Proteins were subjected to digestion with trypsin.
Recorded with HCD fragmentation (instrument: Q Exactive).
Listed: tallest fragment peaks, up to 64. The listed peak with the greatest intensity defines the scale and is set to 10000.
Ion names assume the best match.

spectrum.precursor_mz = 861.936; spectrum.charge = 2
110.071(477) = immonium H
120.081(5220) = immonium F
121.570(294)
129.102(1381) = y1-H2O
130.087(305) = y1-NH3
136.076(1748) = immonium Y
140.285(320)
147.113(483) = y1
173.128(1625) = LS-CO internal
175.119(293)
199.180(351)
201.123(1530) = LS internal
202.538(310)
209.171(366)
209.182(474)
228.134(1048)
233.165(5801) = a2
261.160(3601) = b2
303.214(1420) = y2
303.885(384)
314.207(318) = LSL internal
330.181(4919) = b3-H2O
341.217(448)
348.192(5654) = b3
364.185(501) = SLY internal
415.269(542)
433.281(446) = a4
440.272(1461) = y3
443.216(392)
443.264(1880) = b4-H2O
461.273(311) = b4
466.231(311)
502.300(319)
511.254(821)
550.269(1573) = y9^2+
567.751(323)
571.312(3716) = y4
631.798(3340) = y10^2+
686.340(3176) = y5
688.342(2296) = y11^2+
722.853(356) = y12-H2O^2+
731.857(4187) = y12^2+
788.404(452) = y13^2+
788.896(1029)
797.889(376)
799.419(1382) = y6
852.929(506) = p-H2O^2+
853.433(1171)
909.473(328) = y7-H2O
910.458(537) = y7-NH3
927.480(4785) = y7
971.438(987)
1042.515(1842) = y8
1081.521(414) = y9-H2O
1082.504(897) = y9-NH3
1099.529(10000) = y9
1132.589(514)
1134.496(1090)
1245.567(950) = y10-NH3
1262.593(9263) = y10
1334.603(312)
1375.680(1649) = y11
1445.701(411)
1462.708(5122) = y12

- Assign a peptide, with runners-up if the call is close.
  FLSLYGDQIDMHRK
Chance of being right: 0.99
Lower-ranked matches: none close

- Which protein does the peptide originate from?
  Isochorismatase domain-containing protein 1 (ISOC1, Q96CN7), residues 54 to 67.

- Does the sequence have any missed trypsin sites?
  1, on the C-terminal side of R13.

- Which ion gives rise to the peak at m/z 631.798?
  What appears at m/z 631.798 is y10^2+, namely the last 10 residues (YGDQIDMHRK), charge 2+.

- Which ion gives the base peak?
  The peak at m/z 1099.529 comes from y9, that is, the last 9 residues (GDQIDMHRK), charge 1+.